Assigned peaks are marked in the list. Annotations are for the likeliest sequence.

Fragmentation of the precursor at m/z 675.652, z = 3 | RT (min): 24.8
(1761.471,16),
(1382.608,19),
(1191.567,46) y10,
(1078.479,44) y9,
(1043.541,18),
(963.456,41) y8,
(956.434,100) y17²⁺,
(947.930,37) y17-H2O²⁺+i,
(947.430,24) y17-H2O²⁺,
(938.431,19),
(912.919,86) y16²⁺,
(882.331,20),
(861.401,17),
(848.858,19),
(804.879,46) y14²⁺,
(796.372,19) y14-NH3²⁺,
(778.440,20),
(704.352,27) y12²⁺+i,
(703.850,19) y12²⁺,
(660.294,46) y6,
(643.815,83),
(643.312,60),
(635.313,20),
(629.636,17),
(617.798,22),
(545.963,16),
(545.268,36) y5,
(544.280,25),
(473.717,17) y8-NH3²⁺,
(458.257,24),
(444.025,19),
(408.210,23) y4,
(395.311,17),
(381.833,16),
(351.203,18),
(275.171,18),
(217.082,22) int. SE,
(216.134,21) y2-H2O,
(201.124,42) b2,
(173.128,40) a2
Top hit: ISSESDSKIDW[Trp->Kynurenin]LDHSSSK, 90%
Chemical formula: C84H133N23O35 | Calculated mass: 2023.9334 Da | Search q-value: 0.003 | Source protein: Hypothetical lipoprotein (Fjoh_1394, A5FK45) | Location: 250-267 | Species: Flavobacterium johnsoniae | Neutral mass: 2023.934 Da

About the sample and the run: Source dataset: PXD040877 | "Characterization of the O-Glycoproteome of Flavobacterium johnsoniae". Sample origin: Flavobacterium johnsoniae UW101. Sample details: strain: UW101; extract: SDS-PAGE gel bands, trypsin digest. Protease: trypsin. Instrument | Orbitrap Fusion Lumos.